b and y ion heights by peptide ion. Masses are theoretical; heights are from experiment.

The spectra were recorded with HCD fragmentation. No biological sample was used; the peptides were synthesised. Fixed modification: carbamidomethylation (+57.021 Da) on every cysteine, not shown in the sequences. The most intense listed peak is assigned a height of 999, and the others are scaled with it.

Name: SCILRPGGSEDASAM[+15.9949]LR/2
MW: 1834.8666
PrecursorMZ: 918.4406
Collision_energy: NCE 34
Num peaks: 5
175.119 999 y1
288.203 276 y2
664.345 712 y6
928.467 284 b9
1206.542 521 y12

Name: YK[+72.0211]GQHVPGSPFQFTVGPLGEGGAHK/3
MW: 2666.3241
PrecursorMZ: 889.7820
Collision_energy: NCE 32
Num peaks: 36
147.113 700 y1
284.172 77 y2
355.209 25 y3
364.187 261 b2
384.704 23 y8^2
412.230 9 y4
421.208 57 b3
433.230 283 y9^2
461.741 136 y10^2
469.252 75 y5
513.754 37 b9^2
549.267 39 b4
562.280 207 b10^2
598.294 29 y6
655.316 219 y7
686.326 138 b5
699.362 52 y14^2
699.844 171 b12^2
768.400 154 y8
773.378 126 b13^2
785.394 473 b6
821.423 13 y16^2
823.902 76 b14^2
865.453 415 y9
882.447 46 b7
893.450 92 y18^2
922.474 999 y10
939.468 37 b8
1021.543 352 y11
1026.500 104 b9
1122.590 89 y12
1128.558 11 b21^2
1152.580 15 y23^2
1269.659 83 y13
1398.680 91 b12
1802.886 37 b16

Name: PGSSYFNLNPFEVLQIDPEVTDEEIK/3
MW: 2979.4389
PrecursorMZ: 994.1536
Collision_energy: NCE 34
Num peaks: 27
147.113 78 y1
155.081 29 b2
242.114 26 b3
260.197 50 y2
329.146 26 b4
389.239 40 y3
492.209 42 b5
518.282 123 y4
530.264 108 y9^2
633.309 83 y5
639.277 97 b6
734.357 254 y6
753.320 110 b7
833.425 119 y7
866.404 238 b8
962.468 105 y8
980.447 574 b9
1059.520 999 y9
1077.500 21 b10
1174.547 470 y10
1224.568 48 b11
1287.631 248 y11
1353.611 292 b12
1415.690 83 y12
1452.679 145 b13
1528.774 80 y13
1565.763 33 b14

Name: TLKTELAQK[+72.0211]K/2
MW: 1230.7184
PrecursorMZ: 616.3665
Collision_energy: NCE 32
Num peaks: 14
147.113 918 y1
215.139 57 b2
347.229 734 y2
443.256 16 b8^2
444.282 5 b4
475.287 370 y3
543.314 50 b9^2
546.325 999 y4
573.324 85 b5
659.409 9 y5
686.408 102 b6
757.445 73 b7
885.504 46 b8
1085.620 53 b9

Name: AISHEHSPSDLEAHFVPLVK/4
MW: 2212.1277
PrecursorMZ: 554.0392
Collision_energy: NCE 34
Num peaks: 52
147.113 758 y1
185.128 307 b2
246.181 420 y2
272.160 40 b3
316.151 34 b9^3
338.164 212 b6^2
359.265 55 y3
381.680 156 b7^2
409.219 67 b4
420.261 188 y7^2
423.240 32 y11^3
435.202 31 b12^3
455.779 232 y8^2
456.318 999 y4
473.723 27 b9^2
484.601 160 y13^3
504.567 125 b14^3
531.236 233 b10^2
538.262 165 b5
553.590 180 b15^3
555.386 233 y5
576.842 126 y10^2
586.613 56 b16^3
587.778 55 b11^2
634.356 104 y11^2
647.999 88 y17^3
652.299 164 b12^2
675.321 210 b6
677.009 380 y18^3
677.872 183 y12^2
687.818 113 b13^2
702.455 424 y6
714.704 27 y19^3
726.398 276 y13^2
756.347 207 b14^2
762.353 144 b7
769.914 148 y14^2
829.882 173 b15^2
838.444 76 y15^2
839.514 208 y7
879.416 194 b16^2
902.965 51 y16^2
910.551 136 y8
1039.594 95 y9
1061.465 61 b10
1174.549 39 b11
1267.704 26 y11
1303.591 37 b12
1354.737 29 y12
1374.628 71 b13
1451.789 61 y13
1538.821 24 y14

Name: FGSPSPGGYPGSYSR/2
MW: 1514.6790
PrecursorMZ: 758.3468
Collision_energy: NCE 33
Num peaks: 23
175.119 115 y1
205.097 137 b2
262.151 31 y2
292.129 77 b3
389.182 30 b4
425.214 16 y3
472.217 11 y9^2
476.214 28 b5
512.246 24 y4
520.743 617 y10^2
564.259 67 y11^2
569.268 34 y5
612.786 62 y12^2
656.302 13 y13^2
666.321 734 y6
829.384 89 y7
886.405 154 y8
943.427 251 y9
1040.480 999 y10
1127.512 230 y11
1224.564 167 y12
1311.596 10 y13
1368.618 20 y14

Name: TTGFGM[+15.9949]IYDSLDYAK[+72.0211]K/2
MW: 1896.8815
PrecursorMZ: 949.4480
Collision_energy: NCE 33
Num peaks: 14
147.113 208 y1
203.103 321 b2
260.124 190 b3
347.229 968 y2
407.193 37 b4
418.266 476 y3
581.329 670 y4
696.356 375 y5
809.440 161 y6
896.472 480 y7
1011.499 558 y8
1174.563 999 y9
1287.647 397 y10
1491.704 84 y12

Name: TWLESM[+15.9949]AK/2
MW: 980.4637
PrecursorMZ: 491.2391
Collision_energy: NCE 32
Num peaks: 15
147.113 190 y1
218.150 69 y2
288.134 706 b2
291.134 3 y5^2
347.676 10 y6^2
365.185 56 y3
401.218 18 b3
440.715 11 y7^2
452.217 181 y4
530.261 12 b4
581.260 311 y5
617.293 21 b5
694.344 999 y6
764.328 2 b6
880.423 59 y7

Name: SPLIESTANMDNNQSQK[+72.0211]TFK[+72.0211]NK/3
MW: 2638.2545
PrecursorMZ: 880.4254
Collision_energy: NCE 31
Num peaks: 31
147.113 390 y1
185.092 432 b2
261.156 999 y2
298.176 961 b3
355.198 19 y5^2
411.260 356 b4
455.256 4 y6^2
461.272 755 y3
519.285 93 y7^2
540.303 433 b5
562.801 26 y8^2
608.340 565 y4
627.335 127 b6
709.388 897 y5
728.383 69 b7
740.873 10 y11^2
799.420 140 b8
909.504 423 y6
913.463 212 b9
1006.971 14 y16^2
1037.563 199 y7
1044.503 112 b10
1124.595 628 y8
1159.530 98 b11
1252.653 113 y9
1273.573 57 b12
1366.696 84 y10
1387.616 30 b13
1602.706 11 b15
1726.807 7 y13
1730.765 6 b16

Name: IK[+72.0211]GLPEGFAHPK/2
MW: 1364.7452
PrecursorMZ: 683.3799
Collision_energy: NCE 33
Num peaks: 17
147.113 69 y1
244.166 199 y2
314.207 346 b2
371.229 906 b3
381.224 114 y3
441.727 45 y8^2
452.262 42 y4
484.313 87 b4
599.330 16 y5
626.838 61 y11^2
656.352 106 y6
710.408 18 b6
785.394 38 y7
882.447 999 y8
995.531 51 y9
1052.552 550 y10
1122.594 22 b10

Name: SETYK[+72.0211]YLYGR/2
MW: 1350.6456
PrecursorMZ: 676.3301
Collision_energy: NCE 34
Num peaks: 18
175.119 229 y1
217.082 484 b2
232.140 265 y2
318.130 189 b3
341.158 23 b5^2
395.204 378 y3
436.237 45 y6^2
481.193 10 b4
508.288 389 y4
517.769 23 y7^2
632.814 68 y9^2
671.351 999 y5
681.309 11 b5
871.467 819 y6
957.456 6 b7
1034.531 447 y7
1135.578 468 y8
1264.621 7 y9

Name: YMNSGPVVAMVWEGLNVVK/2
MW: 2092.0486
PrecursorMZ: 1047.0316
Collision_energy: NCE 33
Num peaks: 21
147.113 195 y1
246.181 239 y2
295.111 429 b2
345.250 82 y3
409.154 289 b3
459.293 375 y4
496.186 123 b4
553.208 74 b5
572.377 148 y5
629.398 695 y6
758.441 350 y7
944.520 860 y8
1043.588 476 y9
1149.543 57 b11
1174.629 467 y10
1245.666 999 y11
1344.734 555 y12
1443.803 94 y13
1540.856 382 y14
1597.877 205 y15
1684.909 82 y16

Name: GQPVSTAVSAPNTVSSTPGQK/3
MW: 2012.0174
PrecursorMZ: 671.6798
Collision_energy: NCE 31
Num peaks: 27
147.113 219 y1
186.087 583 b2
215.126 70 y4^2
275.171 111 y2
283.140 54 b3
332.193 226 y3
382.208 111 b4
402.217 218 y8^2
429.246 659 y4
469.241 47 b5
530.293 67 y5
558.288 378 y11^2
570.288 144 b6
617.325 140 y6
641.325 160 b7
704.357 999 y7
803.426 235 y8
827.426 21 b9
898.463 55 b10
904.473 136 y9
914.476 36 y19^2
1018.516 39 y10
1115.569 468 y11
1186.606 21 y12
1210.606 32 b13
1273.638 14 y13
1372.707 9 y14